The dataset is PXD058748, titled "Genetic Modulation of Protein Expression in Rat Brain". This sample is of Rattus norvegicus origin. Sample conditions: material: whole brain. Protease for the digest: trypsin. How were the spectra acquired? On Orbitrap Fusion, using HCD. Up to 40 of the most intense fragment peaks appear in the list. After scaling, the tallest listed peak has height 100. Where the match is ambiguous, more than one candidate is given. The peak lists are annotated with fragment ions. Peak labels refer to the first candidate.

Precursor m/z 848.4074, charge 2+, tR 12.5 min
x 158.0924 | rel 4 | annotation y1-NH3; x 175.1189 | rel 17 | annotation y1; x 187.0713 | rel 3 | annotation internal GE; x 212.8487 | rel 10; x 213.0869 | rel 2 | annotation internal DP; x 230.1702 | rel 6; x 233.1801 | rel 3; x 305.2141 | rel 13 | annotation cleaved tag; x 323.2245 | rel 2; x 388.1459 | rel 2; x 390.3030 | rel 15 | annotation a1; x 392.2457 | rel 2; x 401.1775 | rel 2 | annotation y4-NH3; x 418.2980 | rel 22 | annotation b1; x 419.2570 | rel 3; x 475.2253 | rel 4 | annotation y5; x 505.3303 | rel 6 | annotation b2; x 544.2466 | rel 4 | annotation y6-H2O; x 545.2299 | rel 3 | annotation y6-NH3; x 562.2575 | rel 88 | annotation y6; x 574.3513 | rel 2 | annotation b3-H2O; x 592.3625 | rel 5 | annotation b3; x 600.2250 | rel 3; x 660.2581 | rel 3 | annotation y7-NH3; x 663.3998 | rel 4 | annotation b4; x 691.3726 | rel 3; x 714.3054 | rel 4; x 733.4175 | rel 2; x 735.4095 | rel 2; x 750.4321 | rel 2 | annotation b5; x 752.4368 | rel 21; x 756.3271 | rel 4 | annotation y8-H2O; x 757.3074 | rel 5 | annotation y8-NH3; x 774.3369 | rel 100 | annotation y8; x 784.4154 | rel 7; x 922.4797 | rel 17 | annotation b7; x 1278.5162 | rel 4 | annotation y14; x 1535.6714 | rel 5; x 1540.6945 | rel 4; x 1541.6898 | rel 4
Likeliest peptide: [+304.2071]-ISSASGDPDSGGGER
Confidence: 99%
Competing matches: -
Formula: C61[13C]7H111N19[15N]2O29; Bond coverage: 9 of 14; Measured neutral mass: 1694.800 Da